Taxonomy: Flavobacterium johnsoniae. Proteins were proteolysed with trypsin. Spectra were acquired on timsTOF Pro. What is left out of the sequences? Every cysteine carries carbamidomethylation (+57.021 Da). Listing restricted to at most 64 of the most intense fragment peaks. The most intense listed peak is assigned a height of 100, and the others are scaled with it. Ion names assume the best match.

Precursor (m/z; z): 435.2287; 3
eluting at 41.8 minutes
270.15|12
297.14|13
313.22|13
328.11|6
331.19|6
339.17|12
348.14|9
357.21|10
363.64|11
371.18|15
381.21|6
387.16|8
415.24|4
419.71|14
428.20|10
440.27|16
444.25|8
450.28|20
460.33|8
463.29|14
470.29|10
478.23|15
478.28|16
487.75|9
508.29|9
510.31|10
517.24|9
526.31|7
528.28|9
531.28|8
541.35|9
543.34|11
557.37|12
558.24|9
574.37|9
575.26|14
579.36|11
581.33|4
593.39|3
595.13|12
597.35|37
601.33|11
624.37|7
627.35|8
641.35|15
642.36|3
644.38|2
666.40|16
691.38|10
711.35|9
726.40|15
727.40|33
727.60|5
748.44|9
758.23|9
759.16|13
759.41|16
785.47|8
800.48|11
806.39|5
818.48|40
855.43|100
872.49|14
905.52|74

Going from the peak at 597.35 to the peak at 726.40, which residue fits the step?
The residue matching the gap of 129.05 is glutamate (E), residue mass 129.04.

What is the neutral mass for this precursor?
Multiplying (m/z − 1.00728) by 3 gives a neutral mass of 1302.664 Da.

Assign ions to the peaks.
419.71: y6-NH3(2+); 450.28: y3; 528.28: y8(2+); 597.35: y4; 726.40: y5; 855.43: y6

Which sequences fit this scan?
TFTVEEFFKR
Confidence: very strong, 98%

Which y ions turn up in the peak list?
y3, y4, y5, y6 and y8.

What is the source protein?
FAD-binding oxidoreductase (SAMN05444388_102371, A0A1M5J458), residues 838 to 847; it is shared, with other genes numbering 2.